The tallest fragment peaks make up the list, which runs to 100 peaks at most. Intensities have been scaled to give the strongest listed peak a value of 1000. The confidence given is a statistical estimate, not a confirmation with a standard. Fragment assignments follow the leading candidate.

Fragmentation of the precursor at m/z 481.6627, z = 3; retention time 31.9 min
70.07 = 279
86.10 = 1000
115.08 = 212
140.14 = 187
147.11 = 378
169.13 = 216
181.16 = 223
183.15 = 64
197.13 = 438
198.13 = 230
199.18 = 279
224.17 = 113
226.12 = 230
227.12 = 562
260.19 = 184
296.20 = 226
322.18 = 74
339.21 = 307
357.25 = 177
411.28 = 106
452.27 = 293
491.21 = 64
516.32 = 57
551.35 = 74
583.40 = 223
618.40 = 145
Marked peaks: imm L/I = 86.10, y1 = 147.11, imm P = 70.07, a2 = 199.18, PVV internal = 296.20, y5 = 583.40, y2 = 260.19, y3 = 357.25
Ranked matches:
  ILPVVPQLIIPIK: 90%
Molecular formula: C72H127N15O15
Monoisotopic mass: 1441.9636 Da
Error: +1.8 ppm
Protein: Parkin coregulated gene protein homolog (552767, A0A7M7R9L8)
Location: 129-141
Protein's organism: Apis mellifera
Order not shown by the fragments: I1-L8

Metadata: The material is from Apis mellifera. The study catalogues the proteins of honeybee sperm. Sperm was separated from seminal fluid of pooled ejaculates from sexually mature males and analysed by 2D PAGE with LC-MS of spots and by gel-free MudPIT. Experimental condition: material: sperm; time: adult male, 2-3 weeks after emergence; method: MudPIT, strong cation exchange then C18, Agilent QTOF. The protein sample was treated with trypsin for digestion.